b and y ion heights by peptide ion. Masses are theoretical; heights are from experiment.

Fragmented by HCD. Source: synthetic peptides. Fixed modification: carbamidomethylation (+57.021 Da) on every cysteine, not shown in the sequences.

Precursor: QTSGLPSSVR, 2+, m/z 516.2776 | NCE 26
[
1) [545.304, 1.00] = y5
2) [802.442, 0.27] = y8
3) [273.156, 0.10] = y5^2
4) [230.114, 0.10] = b2
5) [715.410, 0.09] = y7
6) [903.489, 0.05] = y9
7) [487.251, 0.04] = b5
8) [448.251, 0.03] = y4
9) [658.388, 0.03] = y6
10) [175.119, 0.02] = y1
11) [361.219, 0.02] = y3
12) [329.698, 0.01] = y6^2
13) [374.167, 0.01] = b4
14) [274.187, 0.01] = y2
15) [317.146, 0.01] = b3
16) [401.725, 0.01] = y8^2
]

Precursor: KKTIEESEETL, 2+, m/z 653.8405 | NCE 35
[
1) [233.150, 1.00] = y2
2) [132.102, 0.47] = y1
3) [1074.531, 0.26] = b9
4) [257.197, 0.22] = b2
5) [945.489, 0.18] = b8
6) [537.769, 0.16] = b9^2
7) [729.414, 0.14] = b6
8) [471.329, 0.13] = b4
9) [600.372, 0.13] = b5
10) [473.248, 0.11] = b8^2
11) [816.446, 0.10] = b7
12) [588.293, 0.09] = b10^2
13) [358.245, 0.08] = b3
14) [1175.579, 0.04] = b10
15) [408.727, 0.03] = b7^2
16) [362.192, 0.03] = y3
17) [365.211, 0.01] = b6^2
18) [491.235, 0.01] = y4
19) [578.267, 0.01] = y5
20) [707.309, 0.01] = y6
21) [836.352, 0.01] = y7
]

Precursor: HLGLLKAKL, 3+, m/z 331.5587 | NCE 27
[
1) [421.256, 1.00] = b4
2) [308.172, 0.61] = b3
3) [251.150, 0.61] = b2
4) [459.329, 0.48] = y4
5) [331.234, 0.37] = y3
6) [260.197, 0.27] = y2
7) [534.340, 0.18] = b5
8) [132.102, 0.16] = y1
9) [742.519, 0.14] = y7
10) [572.413, 0.12] = y5
11) [431.287, 0.08] = b8^2
12) [367.240, 0.06] = b7^2
13) [286.710, 0.06] = y5^2
14) [371.763, 0.06] = y7^2
15) [428.305, 0.05] = y8^2
16) [230.168, 0.05] = y4^2
17) [662.435, 0.05] = b6
18) [733.472, 0.03] = b7
19) [343.252, 0.03] = y6^2
20) [685.497, 0.02] = y6
]

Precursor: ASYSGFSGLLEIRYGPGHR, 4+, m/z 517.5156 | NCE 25
[
1) [599.328, 1.00] = y10^2
2) [542.786, 0.73] = y9^2
3) [727.897, 0.56] = y13^2
4) [684.381, 0.47] = y12^2
5) [478.265, 0.23] = y8^2
6) [873.458, 0.22] = y16^2
7) [829.942, 0.21] = y15^2
8) [399.888, 0.14] = y10^3
9) [636.995, 0.12] = y17^3
10) [655.870, 0.09] = y11^2
11) [757.315, 0.09] = b8
12) [159.076, 0.08] = b2
13) [801.431, 0.07] = y14^2
14) [175.119, 0.06] = y1
15) [582.641, 0.06] = y16^3
16) [534.623, 0.05] = y14^3
17) [870.399, 0.05] = b9
18) [485.600, 0.04] = y13^3
19) [466.252, 0.03] = y4
20) [686.337, 0.03] = y6
21) [409.172, 0.03] = b4
22) [437.582, 0.03] = y11^3
23) [456.590, 0.03] = y12^3
24) [631.648, 0.02] = b18^3
25) [613.262, 0.02] = b6
26) [421.723, 0.02] = y7^2
27) [466.193, 0.02] = b5
]

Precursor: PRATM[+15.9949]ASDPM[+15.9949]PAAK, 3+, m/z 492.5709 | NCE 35
[
1) [630.328, 1.00] = y6
2) [386.240, 0.78] = y4
3) [315.668, 0.67] = y6^2
4) [287.144, 0.53] = b5^2
5) [573.281, 0.36] = b5
6) [644.318, 0.29] = b6
7) [745.355, 0.24] = y7
8) [846.377, 0.22] = b8
9) [147.113, 0.20] = y1
10) [426.246, 0.19] = b4
11) [533.275, 0.18] = y5
12) [322.663, 0.18] = b6^2
13) [213.627, 0.17] = b4^2
14) [665.300, 0.13] = b13^2
15) [423.692, 0.13] = b8^2
16) [903.424, 0.11] = y9
17) [366.179, 0.11] = b7^2
18) [218.150, 0.07] = y2
]

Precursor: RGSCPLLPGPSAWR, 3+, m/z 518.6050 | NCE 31
[
1) [770.394, 1.00] = y7
2) [671.329, 0.52] = b6
3) [385.701, 0.43] = y7^2
4) [461.193, 0.42] = b4
5) [784.413, 0.34] = b7
6) [673.342, 0.28] = y6
7) [279.626, 0.24] = b5^2
8) [616.320, 0.16] = y5
9) [308.664, 0.15] = y5^2
10) [519.267, 0.10] = y4
11) [336.168, 0.07] = b6^2
12) [883.478, 0.05] = y8
13) [231.100, 0.04] = b4^2
14) [175.119, 0.03] = y1
15) [432.235, 0.02] = y3
16) [442.243, 0.02] = y8^2
17) [337.174, 0.02] = y6^2
18) [558.245, 0.01] = b5
19) [392.710, 0.01] = b7^2
20) [938.488, 0.01] = b9
21) [361.198, 0.01] = y2
]

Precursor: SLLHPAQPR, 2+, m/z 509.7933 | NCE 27
[
1) [568.320, 1.00] = y5
2) [353.193, 0.38] = y6^2
3) [451.266, 0.26] = b4
4) [705.379, 0.20] = y6
5) [409.735, 0.14] = y7^2
6) [201.123, 0.13] = b2
7) [818.463, 0.08] = y7
8) [272.172, 0.02] = y2
9) [471.267, 0.02] = y4
10) [747.415, 0.02] = b7
11) [314.207, 0.02] = b3
12) [466.277, 0.02] = y8^2
13) [284.664, 0.02] = y5^2
14) [175.119, 0.01] = y1
]

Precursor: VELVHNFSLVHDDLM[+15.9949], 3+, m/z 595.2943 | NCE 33
[
1) [166.053, 1.00] = y1
2) [229.118, 0.57] = b2
3) [753.373, 0.48] = b13^2
4) [342.202, 0.24] = b3
5) [672.306, 0.18] = y11^2
6) [842.904, 0.15] = y14^2
7) [646.250, 0.14] = y5
8) [778.382, 0.14] = y13^2
9) [279.137, 0.13] = y2
10) [695.859, 0.10] = b12^2
11) [578.330, 0.09] = b5
12) [809.915, 0.08] = b14^2
13) [945.435, 0.08] = y8
14) [1039.557, 0.08] = b9
15) [692.373, 0.07] = b6
16) [1206.546, 0.07] = y10
17) [638.346, 0.07] = b11^2
18) [1138.625, 0.05] = b10
19) [745.319, 0.05] = y6
20) [346.690, 0.04] = b6^2
21) [839.441, 0.04] = b7
22) [441.271, 0.04] = b4
23) [1343.605, 0.04] = y11
24) [721.840, 0.04] = y12^2
25) [509.191, 0.03] = y4
]

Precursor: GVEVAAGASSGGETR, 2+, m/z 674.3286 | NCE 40
[
1) [821.375, 1.00] = y9
2) [157.097, 0.98] = b2
3) [963.449, 0.95] = y11
4) [892.412, 0.88] = y10
5) [286.140, 0.68] = b3
6) [276.167, 0.50] = y2
7) [693.316, 0.41] = y7
8) [175.119, 0.32] = y1
9) [764.353, 0.22] = y8
10) [606.284, 0.21] = y6
11) [1062.517, 0.20] = y12
12) [519.252, 0.14] = y5
13) [385.208, 0.10] = b4
14) [1191.560, 0.07] = y13
15) [462.231, 0.05] = y4
16) [456.245, 0.05] = b5
]